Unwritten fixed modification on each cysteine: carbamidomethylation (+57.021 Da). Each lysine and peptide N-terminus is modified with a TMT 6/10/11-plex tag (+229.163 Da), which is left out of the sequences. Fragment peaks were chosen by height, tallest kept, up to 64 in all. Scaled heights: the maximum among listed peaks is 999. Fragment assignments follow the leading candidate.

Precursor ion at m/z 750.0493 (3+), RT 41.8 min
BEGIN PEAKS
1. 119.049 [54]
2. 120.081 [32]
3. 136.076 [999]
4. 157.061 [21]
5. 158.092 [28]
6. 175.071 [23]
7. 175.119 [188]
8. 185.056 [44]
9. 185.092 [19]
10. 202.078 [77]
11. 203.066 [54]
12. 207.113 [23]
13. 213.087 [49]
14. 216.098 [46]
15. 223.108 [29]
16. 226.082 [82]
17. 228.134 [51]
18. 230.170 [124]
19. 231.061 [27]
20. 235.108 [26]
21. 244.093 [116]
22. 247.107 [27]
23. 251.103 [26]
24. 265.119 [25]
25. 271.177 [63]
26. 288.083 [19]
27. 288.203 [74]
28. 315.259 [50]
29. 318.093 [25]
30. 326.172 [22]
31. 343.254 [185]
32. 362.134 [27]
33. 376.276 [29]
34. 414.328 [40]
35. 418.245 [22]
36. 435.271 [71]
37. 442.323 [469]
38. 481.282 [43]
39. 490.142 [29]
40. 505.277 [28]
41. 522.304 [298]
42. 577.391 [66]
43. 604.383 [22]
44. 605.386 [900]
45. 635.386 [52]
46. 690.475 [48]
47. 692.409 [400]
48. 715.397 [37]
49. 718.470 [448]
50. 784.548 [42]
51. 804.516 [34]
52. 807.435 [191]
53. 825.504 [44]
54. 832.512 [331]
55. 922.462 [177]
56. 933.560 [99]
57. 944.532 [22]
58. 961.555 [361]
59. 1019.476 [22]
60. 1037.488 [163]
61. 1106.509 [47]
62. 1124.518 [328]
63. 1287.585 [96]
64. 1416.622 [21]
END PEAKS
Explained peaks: 175.119 is y1 +R | 288.203 is y2 +L | 435.271 is y3 +F | 522.304 is y4 +S | 635.386 is y5 +I | 692.409 is y6 +G | 807.435 is y7 +D | 922.462 is y8 +D | 1037.488 is y9 +D | 1124.518 is y10 +S | 1287.585 is y11 +Y | 1416.622 is y12 +E | 343.254 is b1 +L | 442.323 is b2 +V | 605.386 is b3 +Y | 718.470 is b4 +I | 832.512 is b5 +N | 961.555 is b6 +E | 158.092 is y1-NH3 | 271.177 is y2-NH3 | 418.245 is y3-NH3 | 505.277 is y4-NH3 | 1019.476 is y9-H2O | 1106.509 is y10-H2O | 944.532 is b6-NH3 | 315.259 is a1 | 414.328 is a2 | 577.391 is a3 | 690.475 is a4 | 804.516 is a5 | 933.560 is a6 | 175.071 is SD-CO internal | 185.056 is SD-H2O internal | 203.066 is SD internal | 207.113 is SF-CO internal | 216.098 is NE-CO internal | 223.108 is YS-CO internal | 226.082 is NE-H2O internal | 228.134 is IN internal | 231.061 is DD internal | 235.108 is SF internal | 244.093 is NE internal | 251.103 is YS internal | 288.083 is DDG internal | 318.093 is SDD internal | 120.081 is immonium F | 136.076 is immonium Y | 230.170 is whole tag
Best match: LVYINEYSDDDGISFLR
Chance of being right: 99%
PTMs: only the fixed ones | Chemical formula: C99[13C]4H155N22[15N]O33 | Error: -0.1 ppm | Intensity explained: 93% | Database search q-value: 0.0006 | Order taken from the database: none

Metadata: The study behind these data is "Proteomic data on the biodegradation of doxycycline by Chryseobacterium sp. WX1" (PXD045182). This one is from Chryseobacterium sp. P567. A doxycycline-degrading bacterium, Chryseobacterium sp. WX1, was studied to understand the molecular basis of doxycycline degradation. Cells were grown in triplicate in degradation medium with or without doxycycline (50 mg/L) for 24 h, and proteomes were compared by TMT-labelled quantitative proteomics, with the pooled TMT sample fractionated into 14 runs. The digestion used trypsin. Spectra were acquired by HCD fragmentation; the instrument was Orbitrap Exploris 480.